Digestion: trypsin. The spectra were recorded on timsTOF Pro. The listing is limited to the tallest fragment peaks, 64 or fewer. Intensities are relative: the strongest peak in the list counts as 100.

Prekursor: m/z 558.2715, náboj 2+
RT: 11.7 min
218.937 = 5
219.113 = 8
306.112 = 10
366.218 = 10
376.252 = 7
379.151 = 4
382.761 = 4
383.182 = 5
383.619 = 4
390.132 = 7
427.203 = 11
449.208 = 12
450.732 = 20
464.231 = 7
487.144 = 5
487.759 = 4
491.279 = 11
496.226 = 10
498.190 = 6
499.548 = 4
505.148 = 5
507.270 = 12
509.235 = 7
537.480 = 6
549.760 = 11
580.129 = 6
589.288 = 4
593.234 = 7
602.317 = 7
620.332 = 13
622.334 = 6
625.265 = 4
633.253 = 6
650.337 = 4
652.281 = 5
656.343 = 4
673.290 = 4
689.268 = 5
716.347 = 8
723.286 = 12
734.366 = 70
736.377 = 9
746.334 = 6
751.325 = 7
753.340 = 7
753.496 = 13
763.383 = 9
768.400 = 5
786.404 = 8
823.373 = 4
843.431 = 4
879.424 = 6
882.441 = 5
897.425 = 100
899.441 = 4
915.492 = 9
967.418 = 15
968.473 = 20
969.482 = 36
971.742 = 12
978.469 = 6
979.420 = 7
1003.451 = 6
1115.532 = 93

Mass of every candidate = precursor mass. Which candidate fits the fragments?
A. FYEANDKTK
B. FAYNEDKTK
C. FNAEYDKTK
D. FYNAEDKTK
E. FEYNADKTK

Choose B, FAYNEDKTK. b and y ions with a match: 4 for A, 9 for B, 4 for C, 6 for D and 4 for E.

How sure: secure, 99%
Interpreted peaks:
219.113  b2
376.252  y3
491.279  y4
496.226  b4
549.760  precursor-NH3++
602.317  y5-H2O
620.332  y5
625.265  b5
716.347  y6-H2O
734.366  y6
879.424  y7-H2O
897.425  y7
968.473  y8
1115.532  precursor